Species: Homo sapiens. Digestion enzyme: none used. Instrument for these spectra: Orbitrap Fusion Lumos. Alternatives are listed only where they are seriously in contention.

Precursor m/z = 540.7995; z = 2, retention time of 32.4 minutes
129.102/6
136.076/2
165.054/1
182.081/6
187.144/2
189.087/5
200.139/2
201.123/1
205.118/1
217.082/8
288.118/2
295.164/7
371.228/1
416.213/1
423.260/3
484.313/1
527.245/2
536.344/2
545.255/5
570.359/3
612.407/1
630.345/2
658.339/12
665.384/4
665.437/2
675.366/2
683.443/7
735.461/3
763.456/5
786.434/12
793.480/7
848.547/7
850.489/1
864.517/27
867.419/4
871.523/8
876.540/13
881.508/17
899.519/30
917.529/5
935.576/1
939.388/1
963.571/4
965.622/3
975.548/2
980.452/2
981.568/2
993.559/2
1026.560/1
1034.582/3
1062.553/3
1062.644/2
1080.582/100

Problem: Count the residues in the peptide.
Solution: The peptide has 9 residues.

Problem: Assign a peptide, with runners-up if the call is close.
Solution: SEAKEIKLY
Probability: 0.99

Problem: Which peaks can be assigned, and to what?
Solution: Imm-Y (136.076), y1 (182.081), a2 (189.087), int(AK) (200.139), b2 (217.082), b3 (288.118), y2 (295.164), int(KEI) (371.228), b4 (416.213), y3 (423.260), int(EIKL) (484.313), b5-H2O (527.245), y4 (536.344), b5 (545.255), a6 (630.345), b6 (658.339), y5 (665.384), b7 (786.434), y6 (793.480), y7 (864.517), a8 (871.523), b8-H2O (881.508), b8 (899.519), y8-H2O (975.548), y8 (993.559)
Another precursor seems to contribute: DLKRHIISV (2+), giving y2 (205.118), b6 (763.456), b7 (876.540), b8 (963.571), y8 (965.622)